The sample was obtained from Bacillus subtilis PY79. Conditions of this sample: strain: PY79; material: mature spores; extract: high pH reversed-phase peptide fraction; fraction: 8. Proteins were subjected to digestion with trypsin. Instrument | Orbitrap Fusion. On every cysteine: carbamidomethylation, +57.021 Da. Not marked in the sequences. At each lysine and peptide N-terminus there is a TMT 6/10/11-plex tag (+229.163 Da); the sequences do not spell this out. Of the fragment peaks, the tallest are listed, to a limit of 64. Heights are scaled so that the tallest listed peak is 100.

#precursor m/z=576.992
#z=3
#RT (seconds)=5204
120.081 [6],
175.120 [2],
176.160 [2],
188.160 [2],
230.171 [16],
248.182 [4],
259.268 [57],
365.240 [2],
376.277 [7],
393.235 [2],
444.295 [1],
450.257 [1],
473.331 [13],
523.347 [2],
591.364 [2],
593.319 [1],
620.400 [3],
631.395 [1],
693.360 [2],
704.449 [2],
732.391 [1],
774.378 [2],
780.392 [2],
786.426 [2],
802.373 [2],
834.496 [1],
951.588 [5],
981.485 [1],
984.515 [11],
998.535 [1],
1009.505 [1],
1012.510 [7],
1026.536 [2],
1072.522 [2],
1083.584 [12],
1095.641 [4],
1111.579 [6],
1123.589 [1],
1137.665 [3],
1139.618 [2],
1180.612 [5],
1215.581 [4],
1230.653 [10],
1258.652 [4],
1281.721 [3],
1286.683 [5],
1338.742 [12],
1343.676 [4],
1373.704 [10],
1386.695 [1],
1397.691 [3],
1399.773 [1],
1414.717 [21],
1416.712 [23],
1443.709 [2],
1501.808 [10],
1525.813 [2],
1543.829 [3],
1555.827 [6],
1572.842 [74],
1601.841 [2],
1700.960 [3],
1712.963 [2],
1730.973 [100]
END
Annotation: 175.120 y1, 444.295 y4, 591.364 y5, 704.449 y6, 593.319 b3, 732.391 b4-NH3, 120.081 immonium F, 230.171 whole tag
Interpretation: FTDRFELFIVGR
Confidence: high, 90%
Also possible: n/a
Modifications: only the fixed ones | Molecular formula: C79[13C]4H126N19[15N]O20 | Calculated mass: 1727.9562 Da | Backbone bonds with an ion: 5 of 11 | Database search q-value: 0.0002 | Species: Bacillus subtilis